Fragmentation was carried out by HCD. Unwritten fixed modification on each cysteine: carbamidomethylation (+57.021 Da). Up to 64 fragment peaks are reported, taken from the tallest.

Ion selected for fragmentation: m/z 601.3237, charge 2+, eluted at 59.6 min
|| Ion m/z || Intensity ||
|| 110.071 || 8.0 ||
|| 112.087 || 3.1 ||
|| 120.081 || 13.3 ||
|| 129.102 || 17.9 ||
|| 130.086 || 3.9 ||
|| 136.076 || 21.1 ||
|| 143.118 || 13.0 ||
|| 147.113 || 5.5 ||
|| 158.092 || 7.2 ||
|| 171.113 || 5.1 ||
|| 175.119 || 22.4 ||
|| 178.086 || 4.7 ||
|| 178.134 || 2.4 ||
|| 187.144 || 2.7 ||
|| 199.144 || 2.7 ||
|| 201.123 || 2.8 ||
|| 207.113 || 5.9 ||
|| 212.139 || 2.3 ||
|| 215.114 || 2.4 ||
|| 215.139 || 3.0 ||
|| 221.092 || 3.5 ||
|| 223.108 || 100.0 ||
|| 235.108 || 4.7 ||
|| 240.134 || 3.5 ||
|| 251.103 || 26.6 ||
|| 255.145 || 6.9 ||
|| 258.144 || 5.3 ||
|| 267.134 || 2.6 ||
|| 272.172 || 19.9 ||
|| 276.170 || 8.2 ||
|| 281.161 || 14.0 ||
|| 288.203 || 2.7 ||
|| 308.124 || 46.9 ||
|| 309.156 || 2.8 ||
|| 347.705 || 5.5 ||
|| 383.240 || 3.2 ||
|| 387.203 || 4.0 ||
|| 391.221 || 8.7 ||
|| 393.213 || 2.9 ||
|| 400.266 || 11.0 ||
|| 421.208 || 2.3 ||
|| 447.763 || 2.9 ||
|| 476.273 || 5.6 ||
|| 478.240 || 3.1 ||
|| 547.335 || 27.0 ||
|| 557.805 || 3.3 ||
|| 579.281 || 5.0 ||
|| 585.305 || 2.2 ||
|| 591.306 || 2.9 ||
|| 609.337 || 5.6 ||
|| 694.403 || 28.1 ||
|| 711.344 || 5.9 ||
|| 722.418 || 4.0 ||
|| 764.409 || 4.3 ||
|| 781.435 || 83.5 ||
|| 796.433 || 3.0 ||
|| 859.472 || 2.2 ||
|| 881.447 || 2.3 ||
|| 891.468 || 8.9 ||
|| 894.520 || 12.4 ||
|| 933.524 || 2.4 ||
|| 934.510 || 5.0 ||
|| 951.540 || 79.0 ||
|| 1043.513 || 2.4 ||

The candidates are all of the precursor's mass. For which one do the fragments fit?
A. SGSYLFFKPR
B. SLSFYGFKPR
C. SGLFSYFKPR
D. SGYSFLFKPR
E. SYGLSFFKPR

The answer is E.

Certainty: high
Annotation: 175.119 = y1, 272.172 = y2, 400.266 = y3, 547.335 = y4, 694.403 = y5, 347.705 = y5^2, 781.435 = y6, 391.221 = y6^2, 894.520 = y7, 447.763 = y7^2, 951.540 = y8, 476.273 = y8^2, 557.805 = y9^2, 251.103 = b2, 308.124 = b3, 421.208 = b4, 158.092 = y1-17, 255.145 = y2-17, 383.240 = y3-17, 764.409 = y6-17, 933.524 = y8-18, 934.510 = y8-17, 223.108 = a2, 393.213 = a4, 143.118 = int GL-28, 171.113 = int GL, 201.123 = int LS, 207.113 = int SF-28, 221.092 = int YG, 235.108 = int SF, 240.134 = int GLS-18, 258.144 = int GLS, 276.170 = int FK, 112.087 = imm(R-17), 120.081 = imm(F), 136.076 = imm(Y)